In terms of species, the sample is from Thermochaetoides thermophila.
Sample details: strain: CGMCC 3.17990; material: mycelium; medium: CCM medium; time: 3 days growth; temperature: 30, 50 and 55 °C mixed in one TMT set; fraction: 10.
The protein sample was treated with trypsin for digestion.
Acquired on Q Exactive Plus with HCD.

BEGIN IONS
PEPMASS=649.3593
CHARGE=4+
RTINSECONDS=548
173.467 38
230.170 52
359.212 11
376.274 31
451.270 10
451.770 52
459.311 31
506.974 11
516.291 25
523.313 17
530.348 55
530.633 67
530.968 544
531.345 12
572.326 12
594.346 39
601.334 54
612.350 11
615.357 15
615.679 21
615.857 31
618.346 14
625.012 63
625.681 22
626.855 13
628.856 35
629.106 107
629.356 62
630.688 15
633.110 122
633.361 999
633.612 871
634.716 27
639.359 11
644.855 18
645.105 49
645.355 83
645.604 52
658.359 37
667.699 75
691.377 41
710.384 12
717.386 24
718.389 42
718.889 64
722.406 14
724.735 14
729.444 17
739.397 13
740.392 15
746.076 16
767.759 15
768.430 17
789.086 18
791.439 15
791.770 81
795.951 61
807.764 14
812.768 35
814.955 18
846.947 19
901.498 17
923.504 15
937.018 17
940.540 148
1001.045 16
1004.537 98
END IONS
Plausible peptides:
- [+229.1629]-EAK[+229.1629]DESK[+229.1629]DPNAQAM[+15.9949]K[+229.1629] (confident)
Elemental formula: C99[13C]16H192N24[15N]4O36S; Calculated monoisotopic mass: 2593.4193 Da; Precursor error: -4.3 ppm; Explained intensity: 77%; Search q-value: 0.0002; Precursor neutral mass: 2593.408 Da; Order not fixed by the main ion series: A2-D4, S6-D8, P9-N10
What each peak is: intact tag at 230.17, b(1) at 359.21, y(1) at 376.27, b(4)++ at 451.77, y(2)-CH4SO at 459.31, b(5)++ at 516.29, y(2) at 523.31, y(3)-CH4SO at 530.35, b(8)+++ at 530.97, y(3) at 594.35, b(10)+++ at 601.33, b(11)+++ at 625.01, precursor-CH4SO++++ at 633.36, precursor-CH4SO++++ M+1 at 633.61, precursor-H2O++++ at 644.86, precursor-NH3++++ at 645.11, precursor-NH3++++ M+1 at 645.36, precursor-NH3++++ M+2 at 645.60, b(12)+++ at 667.70, b(13)+++ at 691.38, y(4) at 722.41, y(5)-CH4SO at 729.44, b(14)+++ at 740.39, y(14)+++ at 746.08, b(8)++ at 795.95, y(11)-CH4SO++ at 814.96, y(11)++ at 846.95, b(10)++ at 901.50, b(11)++ at 937.02, y(7)-CH4SO at 940.54, b(12)++ at 1001.05, y(7) at 1004.54